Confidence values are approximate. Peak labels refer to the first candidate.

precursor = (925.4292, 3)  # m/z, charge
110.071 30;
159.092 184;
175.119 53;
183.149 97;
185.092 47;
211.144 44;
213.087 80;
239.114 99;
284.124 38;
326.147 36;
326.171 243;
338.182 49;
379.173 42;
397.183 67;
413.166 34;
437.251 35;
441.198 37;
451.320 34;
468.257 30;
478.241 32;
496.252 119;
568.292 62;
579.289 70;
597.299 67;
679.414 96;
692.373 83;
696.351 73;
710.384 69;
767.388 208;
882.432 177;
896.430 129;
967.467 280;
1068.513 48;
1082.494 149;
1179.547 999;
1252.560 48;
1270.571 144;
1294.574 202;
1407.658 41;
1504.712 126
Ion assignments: 110.071 H immonium, 159.092 W immonium, 175.119 y1, 183.149 PL-28 internal, 185.092 DP-28 internal, 211.144 PL internal, 213.087 DP internal, 239.114 b2, 284.124 PDA internal, 326.147 b3, 326.171 DPL internal, 338.182 y2, 379.173 b4-18, 397.183 b4, 413.166 PDAE internal, 437.251 y3, 441.198 DPLD internal, 468.257 a5, 478.241 b5-18, 496.252 b5, 568.292 y4, 579.289 b6-18, 597.299 b6, 692.373 b7-18, 696.351 y5, 710.384 b7, 767.388 y6, 882.432 b9, 896.430 y7, 967.467 y8, 1068.513 b10, 1082.494 y9, 1179.547 y10, 1252.560 b12-18, 1270.571 b12, 1294.574 y11, 1407.658 y12, 1504.712 y13
Match: THSAVTLGDWSDPLDPDAEAQMVYR (prob. 0.99)
Mods: none
Calculated mass: 2773.2654 Da
Precursor error: +0.1 ppm
Intensity explained: 97%
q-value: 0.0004
Source protein: RAS protein activator like 1 (Rasal1, D3ZHY9)
Residues: 707-731
Protein's organism: Rattus norvegicus
Observed mass: 2773.266 Da

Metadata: The sample material stems from Rattus norvegicus. Sample conditions: material: hippocampus; time: young adult (8 weeks old at start); tmt mix: ethanol gavage and water gavage rats; fraction: 5. Proteins were subjected to digestion with trypsin. MS/MS acquired on Q Exactive HF.